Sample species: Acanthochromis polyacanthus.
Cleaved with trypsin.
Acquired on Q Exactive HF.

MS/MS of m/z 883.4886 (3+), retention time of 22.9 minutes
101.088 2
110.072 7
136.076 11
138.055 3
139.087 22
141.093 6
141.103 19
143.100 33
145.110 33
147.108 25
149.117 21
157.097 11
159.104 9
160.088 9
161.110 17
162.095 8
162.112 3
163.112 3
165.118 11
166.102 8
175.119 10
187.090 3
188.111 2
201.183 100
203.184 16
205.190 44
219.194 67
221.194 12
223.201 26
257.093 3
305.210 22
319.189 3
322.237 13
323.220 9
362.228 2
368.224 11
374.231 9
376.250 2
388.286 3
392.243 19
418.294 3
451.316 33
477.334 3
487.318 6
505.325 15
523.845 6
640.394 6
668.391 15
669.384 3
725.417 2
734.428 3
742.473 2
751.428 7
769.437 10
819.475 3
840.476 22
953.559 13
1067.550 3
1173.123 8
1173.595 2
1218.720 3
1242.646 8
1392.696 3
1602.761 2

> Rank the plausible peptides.
* (itraq8)-SLYTAISSDTSGDYK(itraq8)K(itraq8) (prob. 0.99)

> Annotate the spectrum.
y1 (451.316), y3²⁺ (523.845), y5 (1218.720), b1 (392.243), b2 (505.325), b3 (668.391), b4 (769.437), b5 (840.476), b6 (953.559), b9 (1242.646), b13 (1602.761), b2-H2O (487.318), b4-H2O (751.428), a2 (477.334), a3 (640.394), immonium Y (136.076), tag ion (305.210)

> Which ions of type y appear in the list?
y1, y3 and y5.

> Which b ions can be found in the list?
b1, b2, b3, b4, b5, b6, b9 and b13.